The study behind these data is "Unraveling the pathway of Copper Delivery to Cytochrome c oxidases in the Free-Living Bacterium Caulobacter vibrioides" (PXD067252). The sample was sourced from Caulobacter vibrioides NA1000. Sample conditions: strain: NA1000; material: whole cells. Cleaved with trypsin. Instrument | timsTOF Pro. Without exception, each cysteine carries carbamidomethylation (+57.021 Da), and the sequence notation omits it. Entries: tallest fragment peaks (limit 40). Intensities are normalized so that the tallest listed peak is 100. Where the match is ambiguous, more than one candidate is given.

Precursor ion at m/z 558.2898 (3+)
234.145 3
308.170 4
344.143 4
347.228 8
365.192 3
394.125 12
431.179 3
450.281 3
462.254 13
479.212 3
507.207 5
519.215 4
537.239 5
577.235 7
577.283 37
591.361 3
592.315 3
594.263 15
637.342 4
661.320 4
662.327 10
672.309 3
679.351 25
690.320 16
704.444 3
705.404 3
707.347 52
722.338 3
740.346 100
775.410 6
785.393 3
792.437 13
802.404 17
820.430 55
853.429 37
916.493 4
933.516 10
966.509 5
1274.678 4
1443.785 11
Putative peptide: DNGLHGLIIYDDLSK
Reliability: 99%
Modified residues: none; Chemical formula: C74H117N19O25; Monoisotopic mass: 1671.8468 Da; Intensity explained: 87%; Protein's organism: Caulobacter vibrioides
Matched peaks: 234.145 y2, 308.170 GLH internal, 344.143 DDL internal, 347.228 y3, 365.192 GLHG internal, 394.125 YDD internal, 431.179 DDLS internal, 462.254 y4, 507.207 IYDD internal, 537.239 b5, 577.235 b6-NH3, 577.283 y5, 594.263 b6, 637.342 y11^2, 679.351 a7, 690.320 b7-NH3, 707.347 b7, 722.338 y6-H2O, 740.346 y6, 792.437 a8, 820.430 b8, 853.429 y7, 916.493 b9-NH3, 933.516 b9, 966.509 y8, 1443.785 y13